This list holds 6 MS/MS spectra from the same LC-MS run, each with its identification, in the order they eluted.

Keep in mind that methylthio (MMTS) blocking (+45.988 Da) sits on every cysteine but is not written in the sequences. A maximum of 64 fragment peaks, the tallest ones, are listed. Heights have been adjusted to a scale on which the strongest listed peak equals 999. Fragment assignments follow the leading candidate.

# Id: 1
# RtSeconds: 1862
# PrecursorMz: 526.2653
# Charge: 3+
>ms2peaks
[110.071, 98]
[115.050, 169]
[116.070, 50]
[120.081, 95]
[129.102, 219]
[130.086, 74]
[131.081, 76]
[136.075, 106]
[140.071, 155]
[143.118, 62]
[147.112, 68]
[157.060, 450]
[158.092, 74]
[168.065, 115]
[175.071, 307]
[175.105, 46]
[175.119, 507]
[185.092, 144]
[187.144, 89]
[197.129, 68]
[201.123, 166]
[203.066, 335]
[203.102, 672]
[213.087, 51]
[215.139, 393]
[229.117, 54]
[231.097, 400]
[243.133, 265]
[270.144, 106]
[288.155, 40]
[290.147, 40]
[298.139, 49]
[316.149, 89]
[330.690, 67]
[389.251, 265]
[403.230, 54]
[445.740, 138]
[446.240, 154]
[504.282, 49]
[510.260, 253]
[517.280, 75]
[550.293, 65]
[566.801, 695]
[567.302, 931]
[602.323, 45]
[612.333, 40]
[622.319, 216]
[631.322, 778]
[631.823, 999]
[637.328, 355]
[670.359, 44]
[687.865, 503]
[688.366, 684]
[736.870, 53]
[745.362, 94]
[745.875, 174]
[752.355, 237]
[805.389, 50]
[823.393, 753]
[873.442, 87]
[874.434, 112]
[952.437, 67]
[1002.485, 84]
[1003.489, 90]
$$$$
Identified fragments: y1-NH3 (158.092) | a2 (175.071) | y1 (175.119) | b2 (203.066) | a3 (288.155) | b3-H2O (298.139) | b3 (316.149) | y5++ (330.690) | y3 (389.251) | y7++ (445.740) | y7++ 13C (446.240) | y4 (504.282) | y8++ (510.260) | y9++ (566.801) | y9++ 13C (567.302) | y10-H2O++ (622.319) | y10++ (631.322) | y10++ 13C (631.823) | y11++ (687.865) | y11++ 13C (688.366) | y12-NH3++ (736.870) | y7-NH3 (873.442) | y8-NH3 (1002.485) | y8-NH3 13C (1003.489)
Best candidate: SDLEIETERDTLR, 99%
Modified residues: none | Theoretical neutral mass: 1575.7740 Da | Measured neutral mass: 1575.774 Da | Order not shown by the fragments: S1-D2, T7-E8, T11-L12

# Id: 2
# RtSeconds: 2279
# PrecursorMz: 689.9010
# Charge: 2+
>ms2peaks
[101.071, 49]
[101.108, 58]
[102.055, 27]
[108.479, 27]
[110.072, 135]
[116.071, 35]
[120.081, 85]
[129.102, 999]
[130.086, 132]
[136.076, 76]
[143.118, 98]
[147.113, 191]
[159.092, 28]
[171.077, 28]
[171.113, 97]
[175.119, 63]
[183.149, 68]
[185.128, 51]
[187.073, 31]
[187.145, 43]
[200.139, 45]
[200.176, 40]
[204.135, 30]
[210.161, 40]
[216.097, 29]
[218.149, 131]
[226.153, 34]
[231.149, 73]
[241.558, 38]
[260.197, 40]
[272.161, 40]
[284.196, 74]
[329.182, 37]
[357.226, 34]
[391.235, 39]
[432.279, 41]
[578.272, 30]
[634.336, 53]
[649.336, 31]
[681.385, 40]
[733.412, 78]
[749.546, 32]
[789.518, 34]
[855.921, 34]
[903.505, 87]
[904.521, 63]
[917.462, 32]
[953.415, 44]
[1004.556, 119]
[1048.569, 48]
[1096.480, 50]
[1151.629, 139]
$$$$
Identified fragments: a1 (101.108) | imm. F (120.081) | y1-H2O (129.102) | y1-NH3 (130.086) | y1 (147.113) | y2-H2O (200.139) | a2 (200.176) | b2-H2O (210.161) | y2 (218.149) | internal TGI (272.161) | b3-H2O (357.226) | y4 (432.279) | y6 (634.336) | parent-NH3++ (681.385) | y7 (733.412) | y9 (903.505) | y10 (1004.556) | b10 (1048.569) | y11 (1151.629)
Best candidate: KVFTGIVSDTIAK, 99%
Modified residues: none | Theoretical neutral mass: 1377.7868 Da | Measured neutral mass: 1377.787 Da | Order not shown by the fragments: K1-V2, G5-I6, S8-D9

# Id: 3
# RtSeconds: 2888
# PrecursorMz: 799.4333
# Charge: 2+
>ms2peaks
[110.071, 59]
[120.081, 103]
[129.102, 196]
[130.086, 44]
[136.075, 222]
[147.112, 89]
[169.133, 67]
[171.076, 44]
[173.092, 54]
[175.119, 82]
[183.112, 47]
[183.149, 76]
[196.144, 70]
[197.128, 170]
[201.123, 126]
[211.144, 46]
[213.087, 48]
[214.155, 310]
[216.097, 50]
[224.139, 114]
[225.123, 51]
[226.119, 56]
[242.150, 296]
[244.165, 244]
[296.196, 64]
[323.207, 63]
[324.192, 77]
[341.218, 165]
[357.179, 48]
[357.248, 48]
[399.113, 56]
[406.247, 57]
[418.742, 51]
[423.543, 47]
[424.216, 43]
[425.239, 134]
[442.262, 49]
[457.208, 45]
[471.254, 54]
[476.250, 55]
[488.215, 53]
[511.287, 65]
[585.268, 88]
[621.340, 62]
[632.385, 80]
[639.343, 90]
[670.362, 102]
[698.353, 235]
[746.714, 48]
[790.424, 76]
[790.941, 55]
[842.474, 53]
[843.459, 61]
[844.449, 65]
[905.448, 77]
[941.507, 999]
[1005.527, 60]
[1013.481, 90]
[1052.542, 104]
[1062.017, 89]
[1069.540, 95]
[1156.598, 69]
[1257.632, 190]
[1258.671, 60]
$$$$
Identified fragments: imm. F (120.081) | y1-H2O (129.102) | y1-NH3 (130.086) | y1 (147.112) | internal VT-H2O (183.112) | internal LP-CO (183.149) | internal VT (201.123) | internal LP (211.144) | internal PD (213.087) | a2 (214.155) | internal SQ (216.097) | b2-H2O (224.139) | b2-NH3 (225.123) | internal QP (226.119) | b2 (242.150) | y2 (244.165) | b3-H2O (323.207) | b3-NH3 (324.192) | b3 (341.218) | y3 (357.248) | b4-NH3 (425.239) | b4 (442.262) | internal PPDF (457.208) | y8++ (471.254) | internal PDFQ (488.215) | b5-H2O (511.287) | internal PPDFQ (585.268) | y5 (632.385) | b6-H2O (639.343) | internal PPDFQL (698.353) | parent-H2O++ (790.424) | y7 (844.449) | y8 (941.507) | y9-NH3 (1052.542) | y10 (1156.598) | y11 (1257.632)
Best candidate: QLVTSQPPDFQLPK, 99%
Modified residues: none | Theoretical neutral mass: 1596.8512 Da | Measured neutral mass: 1596.852 Da | Order not shown by the fragments: Q1-L2, S5-Q6, P8-D9, F10-Q11

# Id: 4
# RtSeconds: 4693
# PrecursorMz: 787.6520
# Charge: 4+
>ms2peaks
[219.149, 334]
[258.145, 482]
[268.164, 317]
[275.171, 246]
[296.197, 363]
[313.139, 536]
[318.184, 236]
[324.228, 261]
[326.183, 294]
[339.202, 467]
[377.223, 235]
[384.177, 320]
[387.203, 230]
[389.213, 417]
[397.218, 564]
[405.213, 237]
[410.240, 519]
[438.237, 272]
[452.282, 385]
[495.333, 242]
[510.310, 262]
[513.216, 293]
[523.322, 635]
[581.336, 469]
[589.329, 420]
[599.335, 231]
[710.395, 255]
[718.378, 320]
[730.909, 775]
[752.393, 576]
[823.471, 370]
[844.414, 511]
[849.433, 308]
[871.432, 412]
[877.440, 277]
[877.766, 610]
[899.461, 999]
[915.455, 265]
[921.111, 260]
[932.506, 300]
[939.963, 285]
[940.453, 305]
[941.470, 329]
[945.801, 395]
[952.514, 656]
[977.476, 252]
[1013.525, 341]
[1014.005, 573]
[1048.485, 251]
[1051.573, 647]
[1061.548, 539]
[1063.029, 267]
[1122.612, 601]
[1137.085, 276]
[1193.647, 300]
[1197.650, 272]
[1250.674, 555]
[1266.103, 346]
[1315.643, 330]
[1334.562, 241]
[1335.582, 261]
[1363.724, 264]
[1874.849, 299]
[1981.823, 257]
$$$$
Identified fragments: y2-NH3 (258.145) | y2 (275.171) | b3-H2O (296.197) | internal SLGF (405.213) | y3 (438.237) | y11++ (599.335) | y7 (752.393) | y23+++ (844.414) | y16++ (871.432) | y24+++ (877.440) | y24+++ 13C (877.766) | y8 (899.461) | y17++ (939.963) | y18++ (1013.525) | y19++ (1063.029) | y10-H2O (1122.612) | y11 (1197.650) | y23++ (1266.103) | y24++ (1315.643)
Best candidate: LSLGFVGSDFVFHTNVDDGKLFGGTVYQK, 90%
Modified residues: none | Theoretical neutral mass: 3146.5713 Da | Measured neutral mass: 3146.579 Da | Order not shown by the fragments: L1-F5, G7-F10, T14-D18, G19-L21, G23-V26, Q28-K29

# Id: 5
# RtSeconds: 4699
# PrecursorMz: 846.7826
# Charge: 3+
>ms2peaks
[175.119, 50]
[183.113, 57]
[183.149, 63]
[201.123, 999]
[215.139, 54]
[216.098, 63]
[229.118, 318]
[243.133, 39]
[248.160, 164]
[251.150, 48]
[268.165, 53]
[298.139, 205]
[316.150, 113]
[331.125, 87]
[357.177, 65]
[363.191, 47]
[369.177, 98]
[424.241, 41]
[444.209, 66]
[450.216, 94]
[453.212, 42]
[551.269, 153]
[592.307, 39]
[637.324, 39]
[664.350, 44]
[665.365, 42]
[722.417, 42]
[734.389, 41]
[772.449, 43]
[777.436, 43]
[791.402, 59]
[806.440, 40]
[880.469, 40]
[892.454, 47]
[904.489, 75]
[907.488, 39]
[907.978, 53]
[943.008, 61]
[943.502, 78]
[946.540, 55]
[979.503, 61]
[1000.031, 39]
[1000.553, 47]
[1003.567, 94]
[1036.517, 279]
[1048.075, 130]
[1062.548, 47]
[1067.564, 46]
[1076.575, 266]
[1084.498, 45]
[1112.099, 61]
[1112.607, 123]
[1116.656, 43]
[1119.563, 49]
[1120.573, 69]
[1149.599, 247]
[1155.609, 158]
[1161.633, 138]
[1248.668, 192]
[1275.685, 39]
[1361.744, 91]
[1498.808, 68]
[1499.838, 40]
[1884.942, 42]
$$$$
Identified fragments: a2 (201.123) | internal LT (215.139) | internal SAG (216.098) | b2 (229.118) | y2 (248.160) | internal LH (251.150) | internal GPL (268.165) | b3-H2O (298.139) | b3 (316.150) | y3 (363.191) | b4-H2O (369.177) | b5 (444.209) | y4 (450.216) | internal SDLH (453.212) | y5 (551.269) | y6 (664.350) | y7 (777.436) | y15++ (806.440) | y8 (892.454) | y17++ (907.488) | y18++ (943.008) | y18++ 13C (943.502) | y9 (979.503) | y10 (1036.517) | y20++ (1048.075) | y21-H2O++ (1067.564) | y21++ (1076.575) | y22++ (1112.099) | y22++ 13C (1112.607) | y11 (1149.599) | y23++ (1155.609) | y12 (1248.668) | y13 (1361.744) | y14 (1498.808)
Best candidate: DISAGPLASDLHLVIGSDLLTSDTK, 99%
Modified residues: none | Theoretical neutral mass: 2537.3225 Da | Measured neutral mass: 2537.326 Da | Order not shown by the fragments: D1-I2, P6-L7, S9-D10, T24-K25

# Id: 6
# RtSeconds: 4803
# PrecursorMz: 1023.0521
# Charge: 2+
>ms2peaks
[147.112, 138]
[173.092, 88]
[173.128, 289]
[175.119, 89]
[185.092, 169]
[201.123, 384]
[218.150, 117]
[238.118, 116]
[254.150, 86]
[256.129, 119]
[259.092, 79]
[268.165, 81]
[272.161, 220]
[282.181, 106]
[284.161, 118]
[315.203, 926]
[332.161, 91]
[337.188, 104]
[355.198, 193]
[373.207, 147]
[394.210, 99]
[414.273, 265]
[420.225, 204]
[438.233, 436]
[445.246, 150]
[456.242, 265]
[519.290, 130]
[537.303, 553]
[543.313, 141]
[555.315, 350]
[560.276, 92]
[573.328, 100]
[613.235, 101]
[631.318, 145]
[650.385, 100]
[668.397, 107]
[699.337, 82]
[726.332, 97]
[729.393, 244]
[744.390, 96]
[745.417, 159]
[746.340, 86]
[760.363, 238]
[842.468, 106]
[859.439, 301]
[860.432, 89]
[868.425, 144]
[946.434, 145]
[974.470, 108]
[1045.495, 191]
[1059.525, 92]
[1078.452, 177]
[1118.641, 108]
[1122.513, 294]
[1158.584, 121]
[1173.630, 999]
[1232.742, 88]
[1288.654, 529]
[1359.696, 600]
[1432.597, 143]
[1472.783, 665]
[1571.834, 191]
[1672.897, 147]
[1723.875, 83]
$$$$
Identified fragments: y1 (147.112) | internal AT (173.092) | a2 (173.128) | internal PS (185.092) | b2 (201.123) | y2 (218.150) | b3-H2O (254.150) | internal VPA (268.165) | b3 (272.161) | y3 (315.203) | internal PSF (332.161) | b4-H2O (355.198) | b4 (373.207) | y4 (414.273) | internal PSFL (445.246) | b5-H2O (456.242) | y5 (543.313) | b6-H2O (555.315) | b6 (573.328) | b7-H2O (668.397) | y6 (729.393) | internal PSFLWE (760.363) | y7 (842.468) | y10 (1173.630) | y11 (1288.654) | y12 (1359.696) | y13 (1472.783) | y14 (1571.834) | y15 (1672.897)
Best candidate: SLATTVLADPSFLWEVPAK, 99%
Modified residues: none | Theoretical neutral mass: 2044.0881 Da | Measured neutral mass: 2044.090 Da | Order not shown by the fragments: S1-L2, P10-F12

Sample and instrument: The sample was prepared from Diaphorina citri. Whole psyllids cryoground, TCA/acetone precipitation, urea/TEAB resuspension, DTT reduction, MMTS alkylation, trypsin digestion, MCX SPE cleanup; LC-MS/MS on a Q Exactive. Protease for the digest: trypsin. The instrument used was Q Exactive.